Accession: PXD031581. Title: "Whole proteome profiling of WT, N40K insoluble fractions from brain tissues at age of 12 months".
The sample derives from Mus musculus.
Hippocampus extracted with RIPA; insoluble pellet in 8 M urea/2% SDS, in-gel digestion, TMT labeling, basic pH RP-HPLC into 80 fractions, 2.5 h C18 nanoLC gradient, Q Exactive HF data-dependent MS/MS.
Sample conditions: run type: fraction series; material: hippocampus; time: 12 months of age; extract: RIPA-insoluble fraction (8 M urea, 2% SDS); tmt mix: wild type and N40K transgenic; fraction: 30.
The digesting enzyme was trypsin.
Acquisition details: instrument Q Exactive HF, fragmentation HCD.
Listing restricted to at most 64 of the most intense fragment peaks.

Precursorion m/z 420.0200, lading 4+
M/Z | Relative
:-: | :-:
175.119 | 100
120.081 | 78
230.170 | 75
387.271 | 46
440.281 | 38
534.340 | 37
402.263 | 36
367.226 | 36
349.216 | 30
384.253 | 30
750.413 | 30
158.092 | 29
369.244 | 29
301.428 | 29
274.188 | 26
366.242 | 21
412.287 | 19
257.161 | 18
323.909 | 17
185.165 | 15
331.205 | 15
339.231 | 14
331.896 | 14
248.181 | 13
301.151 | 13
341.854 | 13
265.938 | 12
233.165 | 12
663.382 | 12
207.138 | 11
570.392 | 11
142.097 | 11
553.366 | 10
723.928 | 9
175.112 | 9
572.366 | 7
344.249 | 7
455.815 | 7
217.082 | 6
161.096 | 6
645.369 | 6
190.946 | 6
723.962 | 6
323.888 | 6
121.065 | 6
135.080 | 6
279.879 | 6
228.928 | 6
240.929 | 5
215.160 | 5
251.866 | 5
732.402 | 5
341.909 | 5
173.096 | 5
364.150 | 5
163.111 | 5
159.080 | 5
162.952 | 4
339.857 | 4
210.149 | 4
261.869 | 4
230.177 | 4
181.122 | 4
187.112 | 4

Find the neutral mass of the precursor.
1676.051 Da, calculated as (m/z − 1.00728) × 4.

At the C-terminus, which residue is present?
Residue: arginine (R).

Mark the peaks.
- 175.119: y1
- 120.081: immonium F
- 230.170: whole tag
- 387.271: y3
- 440.281: b2-NH3
- 534.340: y4
- 750.413: y6
- 158.092: y1-NH3
- 274.188: y2
- 257.161: y2-NH3
- 663.382: y5
- 570.392: b3
- 553.366: b3-NH3
- 572.366: b6++
- 455.815: b4-NH3++
- 217.082: internal SE
- 645.369: y5-H2O
- 732.402: y6-H2O
- 364.150: internal SEF

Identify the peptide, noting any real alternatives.
(+229.16)-RALK(+229.16)SEFLVR [0.99]

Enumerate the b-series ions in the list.
b3 and b6.

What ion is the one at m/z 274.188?
The peak at m/z 274.188 is assigned to y2, which represents the last 2 residues (VR), charge 1+.

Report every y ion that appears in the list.
y1, y2, y3, y4, y5 and y6.